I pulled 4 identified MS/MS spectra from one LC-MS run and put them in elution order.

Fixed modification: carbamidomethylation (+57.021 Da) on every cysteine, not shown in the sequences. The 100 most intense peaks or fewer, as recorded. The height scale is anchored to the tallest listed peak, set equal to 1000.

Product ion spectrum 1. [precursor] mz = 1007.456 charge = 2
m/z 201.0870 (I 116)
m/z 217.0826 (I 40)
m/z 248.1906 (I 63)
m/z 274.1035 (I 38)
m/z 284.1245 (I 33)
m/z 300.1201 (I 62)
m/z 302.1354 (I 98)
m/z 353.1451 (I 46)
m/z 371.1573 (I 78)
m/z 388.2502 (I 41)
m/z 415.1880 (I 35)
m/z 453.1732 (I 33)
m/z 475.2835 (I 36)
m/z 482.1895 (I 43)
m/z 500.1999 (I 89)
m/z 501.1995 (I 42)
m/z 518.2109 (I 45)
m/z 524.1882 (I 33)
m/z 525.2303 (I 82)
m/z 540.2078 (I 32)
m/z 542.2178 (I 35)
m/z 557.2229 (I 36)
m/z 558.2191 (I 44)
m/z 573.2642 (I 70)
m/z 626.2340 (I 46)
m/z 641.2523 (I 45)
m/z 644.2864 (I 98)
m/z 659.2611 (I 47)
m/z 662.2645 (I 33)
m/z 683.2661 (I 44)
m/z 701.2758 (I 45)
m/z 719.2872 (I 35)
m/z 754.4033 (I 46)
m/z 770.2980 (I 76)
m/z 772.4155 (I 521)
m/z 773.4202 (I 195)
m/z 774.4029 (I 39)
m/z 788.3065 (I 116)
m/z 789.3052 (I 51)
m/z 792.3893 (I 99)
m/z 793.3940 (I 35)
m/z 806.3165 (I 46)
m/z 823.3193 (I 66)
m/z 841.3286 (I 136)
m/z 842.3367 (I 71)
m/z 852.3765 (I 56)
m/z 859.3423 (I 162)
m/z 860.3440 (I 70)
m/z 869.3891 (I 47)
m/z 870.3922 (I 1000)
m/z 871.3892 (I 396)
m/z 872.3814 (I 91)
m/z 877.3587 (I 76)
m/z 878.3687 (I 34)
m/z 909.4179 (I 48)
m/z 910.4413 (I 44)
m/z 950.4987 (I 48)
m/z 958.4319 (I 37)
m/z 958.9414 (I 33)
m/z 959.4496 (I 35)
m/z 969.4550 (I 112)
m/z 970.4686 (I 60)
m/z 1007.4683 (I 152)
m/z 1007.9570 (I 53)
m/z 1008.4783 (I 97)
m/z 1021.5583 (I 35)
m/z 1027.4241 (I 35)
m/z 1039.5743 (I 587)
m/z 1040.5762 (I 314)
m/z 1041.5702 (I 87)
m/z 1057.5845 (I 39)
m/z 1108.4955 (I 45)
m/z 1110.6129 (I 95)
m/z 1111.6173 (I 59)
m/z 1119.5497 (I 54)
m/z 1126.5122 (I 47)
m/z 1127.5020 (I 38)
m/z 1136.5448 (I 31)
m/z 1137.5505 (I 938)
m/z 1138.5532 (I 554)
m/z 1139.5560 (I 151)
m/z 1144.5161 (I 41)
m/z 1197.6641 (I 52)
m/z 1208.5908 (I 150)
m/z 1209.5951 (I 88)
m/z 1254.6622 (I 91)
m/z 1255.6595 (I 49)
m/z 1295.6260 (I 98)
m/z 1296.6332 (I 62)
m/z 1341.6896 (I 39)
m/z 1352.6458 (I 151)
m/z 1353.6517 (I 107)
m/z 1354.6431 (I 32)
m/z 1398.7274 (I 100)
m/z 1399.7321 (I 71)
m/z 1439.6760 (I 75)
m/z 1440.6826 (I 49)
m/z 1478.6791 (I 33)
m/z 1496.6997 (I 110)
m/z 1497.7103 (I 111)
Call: AETSEGSGSAPAVPEASAS(+79.97)PK(+4.03)
Confidence: 99%
Next best: none found
Cleavages seen: 13 of 20
Species: Homo sapiens
Interpreted peaks: 201.0870 b2 | 217.0826 SE internal | 248.1906 y2 | 274.1035 SEG internal | 284.1245 b3-18 | 302.1354 b3 | 371.1573 b4-18 | 388.2502 y4-98 | 415.1880 y3 | 475.2835 y5-98 | 500.1999 b5-18 | 501.1995 b5-18+i | 518.2109 b5 | 557.2229 b6-18 | 573.2642 y5 | 662.2645 b7 | 701.2758 b8-18 | 719.2872 b8 | 772.4155 y8-98 | 773.4202 y8-98+i | 788.3065 b9-18 | 789.3052 b9-18+i | 806.3165 b9 | 852.3765 y8-18 | 859.3423 b10-18 | 860.3440 b10-18+i | 870.3922 y8 | 871.3892 y8+i | 877.3587 b10 | 878.3687 b10+i | 969.4550 y9 | 1027.4241 b12-18 | 1039.5743 y11-98 | 1040.5762 y11-98+i | 1110.6129 y12-98 | 1111.6173 y12-98+i | 1119.5497 y11-18 | 1126.5122 b13-18 | 1137.5505 y11 | 1138.5532 y11+i | 1139.5560 y11+2i | 1144.5161 b13 | 1208.5908 y12 | 1209.5951 y12+i | 1254.6622 y14-98 | 1255.6595 y14-98+i | 1295.6260 y13 | 1296.6332 y13+i | 1341.6896 y15-98 | 1352.6458 y14 | 1353.6517 y14+i | 1398.7274 y16-98 | 1399.7321 y16-98+i | 1439.6760 y15 | 1440.6826 y15+i | 1478.6791 y16-18 | 1496.6997 y16 | 1497.7103 y16+i

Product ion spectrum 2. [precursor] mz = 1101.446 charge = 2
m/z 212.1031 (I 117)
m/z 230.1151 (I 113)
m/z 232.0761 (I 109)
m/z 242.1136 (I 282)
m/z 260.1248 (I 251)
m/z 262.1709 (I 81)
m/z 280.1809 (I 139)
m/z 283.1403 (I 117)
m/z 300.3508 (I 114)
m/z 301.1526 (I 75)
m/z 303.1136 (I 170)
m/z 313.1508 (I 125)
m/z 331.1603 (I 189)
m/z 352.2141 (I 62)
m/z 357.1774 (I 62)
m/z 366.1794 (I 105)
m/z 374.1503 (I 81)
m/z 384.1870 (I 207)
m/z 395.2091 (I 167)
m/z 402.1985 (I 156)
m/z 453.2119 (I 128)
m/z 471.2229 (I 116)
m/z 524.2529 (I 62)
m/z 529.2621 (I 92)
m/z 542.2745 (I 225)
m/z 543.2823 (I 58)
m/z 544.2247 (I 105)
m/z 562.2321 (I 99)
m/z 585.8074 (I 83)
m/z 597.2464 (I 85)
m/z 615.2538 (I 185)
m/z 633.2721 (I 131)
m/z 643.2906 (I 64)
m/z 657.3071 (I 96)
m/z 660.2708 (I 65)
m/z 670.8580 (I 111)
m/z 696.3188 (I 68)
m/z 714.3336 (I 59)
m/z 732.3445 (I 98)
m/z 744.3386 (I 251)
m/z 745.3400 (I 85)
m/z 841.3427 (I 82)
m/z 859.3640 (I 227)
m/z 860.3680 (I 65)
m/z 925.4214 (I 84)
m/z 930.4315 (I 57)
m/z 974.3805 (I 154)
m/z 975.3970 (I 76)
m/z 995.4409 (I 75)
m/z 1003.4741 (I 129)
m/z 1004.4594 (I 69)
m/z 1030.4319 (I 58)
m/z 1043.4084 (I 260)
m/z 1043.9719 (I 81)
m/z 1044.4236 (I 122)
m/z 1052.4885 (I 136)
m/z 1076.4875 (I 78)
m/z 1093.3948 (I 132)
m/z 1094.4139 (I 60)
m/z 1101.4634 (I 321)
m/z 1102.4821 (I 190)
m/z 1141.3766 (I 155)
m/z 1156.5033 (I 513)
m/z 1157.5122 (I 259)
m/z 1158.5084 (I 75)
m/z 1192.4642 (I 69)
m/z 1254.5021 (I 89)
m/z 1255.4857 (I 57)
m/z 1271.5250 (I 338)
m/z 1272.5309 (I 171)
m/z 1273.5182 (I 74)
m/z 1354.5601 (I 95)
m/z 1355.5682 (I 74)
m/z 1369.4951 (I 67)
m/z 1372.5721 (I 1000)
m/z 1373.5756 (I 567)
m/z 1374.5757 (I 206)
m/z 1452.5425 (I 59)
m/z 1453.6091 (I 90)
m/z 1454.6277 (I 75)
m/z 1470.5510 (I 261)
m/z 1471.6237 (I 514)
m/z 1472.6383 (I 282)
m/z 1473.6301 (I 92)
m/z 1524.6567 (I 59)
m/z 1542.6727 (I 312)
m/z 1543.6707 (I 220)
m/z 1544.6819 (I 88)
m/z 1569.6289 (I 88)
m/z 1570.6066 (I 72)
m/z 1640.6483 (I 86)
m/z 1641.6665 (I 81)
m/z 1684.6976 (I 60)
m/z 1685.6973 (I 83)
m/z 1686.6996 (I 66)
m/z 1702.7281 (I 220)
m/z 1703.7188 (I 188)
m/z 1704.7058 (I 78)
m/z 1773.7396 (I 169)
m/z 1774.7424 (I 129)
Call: TSAAACAVTDLS(+79.97)DDSDFDEK(+4.03)
Confidence: 99%
Next best: none found
Cleavages seen: 15 of 19
Species: Homo sapiens
Interpreted peaks: 212.1031 SAA-18 internal | 230.1151 SAA internal | 232.0761 AC internal | 242.1136 b3-18 | 260.1248 b3 | 262.1709 y2-18 | 280.1809 y2 | 301.1526 SAAA internal | 303.1136 AAC internal | 313.1508 b4-18 | 331.1603 b4 | 374.1503 AAAC internal | 384.1870 b5-18 | 395.2091 y3 | 402.1985 b5 | 542.2745 y4 | 543.2823 y4+i | 544.2247 b6-18 | 562.2321 b6 | 615.2538 b7-18 | 633.2721 b7 | 657.3071 y5 | 714.3336 b8-18 | 732.3445 b8 | 744.3386 y6 | 745.3400 y6+i | 841.3427 y7-18 | 859.3640 y7 | 860.3680 y7+i | 974.3805 y8 | 1043.4084 y9-98 | 1141.3766 y9 | 1156.5033 y10-98 | 1157.5122 y10-98+i | 1158.5084 y10-98+2i | 1271.5250 y11-98 | 1272.5309 y11-98+i | 1369.4951 y11 | 1372.5721 y12-98 | 1373.5756 y12-98+i | 1374.5757 y12-98+2i | 1452.5425 y12-18 | 1470.5510 y12 | 1471.6237 y13-98 | 1472.6383 y13-98+i | 1473.6301 y13-98+2i | 1542.6727 y14-98 | 1543.6707 y14-98+i | 1544.6819 y14-98+2i | 1569.6289 y13 | 1640.6483 y14 | 1702.7281 y15-98 | 1703.7188 y15-98+i | 1773.7396 y16-98 | 1774.7424 y16-98+i

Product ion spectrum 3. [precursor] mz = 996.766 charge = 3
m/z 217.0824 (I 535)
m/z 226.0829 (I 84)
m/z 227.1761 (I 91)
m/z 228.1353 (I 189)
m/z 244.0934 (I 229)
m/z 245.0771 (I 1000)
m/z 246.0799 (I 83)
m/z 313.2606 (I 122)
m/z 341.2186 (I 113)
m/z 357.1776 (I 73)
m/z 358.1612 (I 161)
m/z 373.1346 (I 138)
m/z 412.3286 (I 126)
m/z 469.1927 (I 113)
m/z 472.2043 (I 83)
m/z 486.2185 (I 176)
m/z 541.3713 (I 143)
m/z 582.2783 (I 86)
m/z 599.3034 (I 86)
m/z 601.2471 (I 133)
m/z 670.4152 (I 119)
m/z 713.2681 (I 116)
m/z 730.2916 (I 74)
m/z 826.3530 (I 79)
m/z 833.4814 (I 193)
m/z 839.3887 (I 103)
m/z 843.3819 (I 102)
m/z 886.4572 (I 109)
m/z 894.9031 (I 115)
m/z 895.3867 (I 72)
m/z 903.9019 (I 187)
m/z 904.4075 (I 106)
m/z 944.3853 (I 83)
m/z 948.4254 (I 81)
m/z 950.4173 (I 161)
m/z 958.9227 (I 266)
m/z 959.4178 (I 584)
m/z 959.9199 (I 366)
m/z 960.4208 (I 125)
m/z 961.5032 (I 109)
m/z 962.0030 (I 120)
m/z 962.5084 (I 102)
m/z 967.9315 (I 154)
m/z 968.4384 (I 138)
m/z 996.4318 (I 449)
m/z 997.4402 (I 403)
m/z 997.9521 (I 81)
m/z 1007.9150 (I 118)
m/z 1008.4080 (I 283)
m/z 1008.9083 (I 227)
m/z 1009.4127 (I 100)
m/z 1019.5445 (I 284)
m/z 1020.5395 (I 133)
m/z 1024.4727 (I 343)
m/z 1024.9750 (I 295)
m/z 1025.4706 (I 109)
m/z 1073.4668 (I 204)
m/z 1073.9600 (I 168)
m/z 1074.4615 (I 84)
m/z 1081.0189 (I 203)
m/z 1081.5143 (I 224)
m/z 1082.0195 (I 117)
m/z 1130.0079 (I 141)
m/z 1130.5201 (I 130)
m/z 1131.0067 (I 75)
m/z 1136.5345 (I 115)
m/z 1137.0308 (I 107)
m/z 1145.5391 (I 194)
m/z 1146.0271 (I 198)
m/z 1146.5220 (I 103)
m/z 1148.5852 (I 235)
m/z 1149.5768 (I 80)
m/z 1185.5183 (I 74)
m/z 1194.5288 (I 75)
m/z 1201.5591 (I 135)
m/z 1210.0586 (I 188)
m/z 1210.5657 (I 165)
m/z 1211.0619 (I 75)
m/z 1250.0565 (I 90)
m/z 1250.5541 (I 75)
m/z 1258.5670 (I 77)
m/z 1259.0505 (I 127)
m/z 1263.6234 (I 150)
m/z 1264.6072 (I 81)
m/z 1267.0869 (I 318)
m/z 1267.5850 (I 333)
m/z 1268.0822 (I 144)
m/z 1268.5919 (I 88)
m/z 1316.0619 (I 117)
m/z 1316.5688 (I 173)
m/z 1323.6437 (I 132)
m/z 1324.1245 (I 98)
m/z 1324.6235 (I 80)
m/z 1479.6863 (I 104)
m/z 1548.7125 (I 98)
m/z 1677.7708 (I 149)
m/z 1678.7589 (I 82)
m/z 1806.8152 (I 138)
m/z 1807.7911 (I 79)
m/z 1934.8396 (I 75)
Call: DELNEELIQEES(+79.97)SEDEGEYEEVR(+6.02)K(+4.03)
Confidence: 85%
Next best: DELNEELIQEESS(+79.97)EDEGEYEEVR(+6.02)K(+4.03), probability 10%
Cleavages seen: 15 of 23
Species: Homo sapiens
Interpreted peaks, taking the likeliest candidate: 217.0824 a2 | 226.0829 NE-18 internal | 227.1761 LI internal | 228.1353 LN internal | 244.0934 NE internal | 245.0771 b2 | 246.0799 b2+i | 313.2606 y2 | 357.1776 ELN internal | 358.1612 b3 | 373.1346 NEE internal | 412.3286 y3 | 472.2043 b4 | 486.2185 ELNE internal | 541.3713 y4 | 601.2471 b5 | 670.4152 y5 | 713.2681 b6-17 | 730.2916 b6 | 826.3530 b7-17 | 833.4814 y6 | 839.3887 y14-98^2 | 843.3819 b7 | 903.9019 y15-98^2 | 904.4075 y15-98^2+i | 967.9315 y16-98^2 | 968.4384 y16-98^2+i | 1007.9150 y16-18^2 | 1008.4080 y16-17^2 | 1008.9083 y16-17^2+i | 1009.4127 y16-17^2+2i | 1019.5445 y8 | 1020.5395 y8+i | 1024.4727 y17-98^2 | 1024.9750 y17-98^2+i | 1025.4706 y17-98^2+2i | 1073.4668 y17^2 | 1073.9600 y17^2+i | 1074.4615 y17^2+2i | 1081.0189 y18-98^2 | 1081.5143 y18-98^2+i | 1082.0195 y18-98^2+2i | 1130.0079 y18^2 | 1145.5391 y19-98^2 | 1148.5852 y9 | 1185.5183 y19-18^2 | 1194.5288 y19^2 | 1210.0586 y20-98^2 | 1210.5657 y20-98^2+i | 1211.0619 y20-98^2+2i | 1250.0565 y20-18^2 | 1250.5541 y20-18^2+i | 1259.0505 y20^2 | 1263.6234 y10 | 1267.0869 y21-98^2 | 1267.5850 y21-98^2+i | 1268.0822 y21-98^2+2i | 1268.5919 y21-98^2+3i | 1316.0619 y21^2 | 1316.5688 y21^2+i | 1479.6863 y12 | 1548.7125 y13-98 | 1677.7708 y14-98 | 1806.8152 y15-98 | 1934.8396 y16-98

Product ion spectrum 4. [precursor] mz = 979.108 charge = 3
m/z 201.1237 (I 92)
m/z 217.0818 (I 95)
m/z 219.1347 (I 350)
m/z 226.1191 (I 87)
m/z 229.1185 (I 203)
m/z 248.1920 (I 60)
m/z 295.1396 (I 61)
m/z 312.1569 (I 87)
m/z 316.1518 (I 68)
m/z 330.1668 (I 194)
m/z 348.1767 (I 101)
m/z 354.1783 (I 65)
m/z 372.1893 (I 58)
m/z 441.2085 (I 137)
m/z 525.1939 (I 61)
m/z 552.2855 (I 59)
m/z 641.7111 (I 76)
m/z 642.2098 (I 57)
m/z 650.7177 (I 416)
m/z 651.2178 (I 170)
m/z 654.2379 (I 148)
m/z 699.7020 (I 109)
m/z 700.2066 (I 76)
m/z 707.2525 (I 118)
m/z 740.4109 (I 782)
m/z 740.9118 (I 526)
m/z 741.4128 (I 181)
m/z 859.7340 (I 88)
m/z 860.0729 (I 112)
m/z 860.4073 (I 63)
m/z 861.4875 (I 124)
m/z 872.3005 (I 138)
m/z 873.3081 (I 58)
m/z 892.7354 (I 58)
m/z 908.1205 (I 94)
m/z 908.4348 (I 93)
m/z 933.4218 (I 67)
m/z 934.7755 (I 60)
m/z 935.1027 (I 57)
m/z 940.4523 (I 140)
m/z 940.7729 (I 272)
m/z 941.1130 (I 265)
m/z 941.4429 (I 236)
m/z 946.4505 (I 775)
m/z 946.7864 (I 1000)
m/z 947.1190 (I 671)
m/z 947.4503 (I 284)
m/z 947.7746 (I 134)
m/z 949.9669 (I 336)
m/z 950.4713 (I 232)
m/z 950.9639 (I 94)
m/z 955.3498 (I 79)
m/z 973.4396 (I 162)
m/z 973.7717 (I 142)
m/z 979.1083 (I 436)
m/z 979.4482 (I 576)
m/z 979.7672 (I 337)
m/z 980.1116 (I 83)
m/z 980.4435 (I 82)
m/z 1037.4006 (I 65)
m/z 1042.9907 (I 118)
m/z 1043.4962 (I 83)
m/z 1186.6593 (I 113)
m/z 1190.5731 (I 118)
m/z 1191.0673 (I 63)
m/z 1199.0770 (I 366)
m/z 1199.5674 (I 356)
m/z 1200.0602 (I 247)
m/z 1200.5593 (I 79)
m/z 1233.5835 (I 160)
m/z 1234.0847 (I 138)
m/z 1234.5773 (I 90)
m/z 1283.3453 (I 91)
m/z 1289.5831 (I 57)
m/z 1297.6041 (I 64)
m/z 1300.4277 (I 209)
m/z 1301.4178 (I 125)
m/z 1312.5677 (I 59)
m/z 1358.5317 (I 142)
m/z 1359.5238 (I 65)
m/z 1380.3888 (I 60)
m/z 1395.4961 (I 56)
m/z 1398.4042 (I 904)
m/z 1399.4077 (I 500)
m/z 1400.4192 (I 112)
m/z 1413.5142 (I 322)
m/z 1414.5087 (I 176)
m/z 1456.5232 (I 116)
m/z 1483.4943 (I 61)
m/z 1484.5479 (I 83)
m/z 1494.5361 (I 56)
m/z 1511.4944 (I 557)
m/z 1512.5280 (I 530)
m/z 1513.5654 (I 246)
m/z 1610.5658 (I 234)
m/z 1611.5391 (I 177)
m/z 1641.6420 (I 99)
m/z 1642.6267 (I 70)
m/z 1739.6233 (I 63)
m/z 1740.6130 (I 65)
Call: DKQS(+79.97)PSQAN(+0.98)GCSDHRPIDILEMLSR
Confidence: 90%
Next best: none found
Cleavages seen: 8 of 24
Species: Homo sapiens
Interpreted peaks: 226.1191 b2-18 | 354.1783 b3-18 | 372.1893 b3 | 441.2085 b4-98 | 740.4109 y12^2 | 740.9118 y12^2+i | 741.4128 y12^2+2i | 861.4875 y7 | 940.7729 y24^3 | 941.1130 y24^3+i | 941.4429 y24^3+2i | 946.4505 prec-98^3 | 946.7864 prec-98^3+i | 947.1190 prec-98^3+2i | 947.4503 prec-98^3+3i | 949.9669 y16^2 | 950.4713 y16^2+i | 973.4396 prec-17^3 | 973.7717 prec-17^3+i | 979.1083 prec^3 | 979.4482 prec^3+i | 1037.4006 b9 | 1042.9907 y18^2 | 1043.4962 y18^2+i | 1186.6593 y10 | 1190.5731 y21-17^2 | 1191.0673 y21-17^2+i | 1199.0770 y21^2 | 1233.5835 y22-98^2 | 1234.0847 y22-98^2+i | 1234.5773 y22-98^2+2i | 1297.6041 y23-98^2 | 1358.5317 b13-98 | 1359.5238 b13-98+i | 1456.5232 b13

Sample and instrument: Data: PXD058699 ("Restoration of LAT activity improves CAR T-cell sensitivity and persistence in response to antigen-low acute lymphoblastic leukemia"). The material is from Homo sapiens. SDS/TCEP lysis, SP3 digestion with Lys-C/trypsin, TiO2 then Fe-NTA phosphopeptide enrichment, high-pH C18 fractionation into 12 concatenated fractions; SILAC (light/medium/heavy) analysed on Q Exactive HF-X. Sample conditions: strain: Jurkat (CD22BBz CAR clone) co-incubated with NALM6; material: cells; time: 15 min co-incubation; extract: phosphopeptides (TiO2 and Fe-NTA enrichment); fraction: high pH fraction 6. Proteolytic enzyme: trypsin. Note that the data were acquired on Q Exactive HF-X with HCD fragmentation.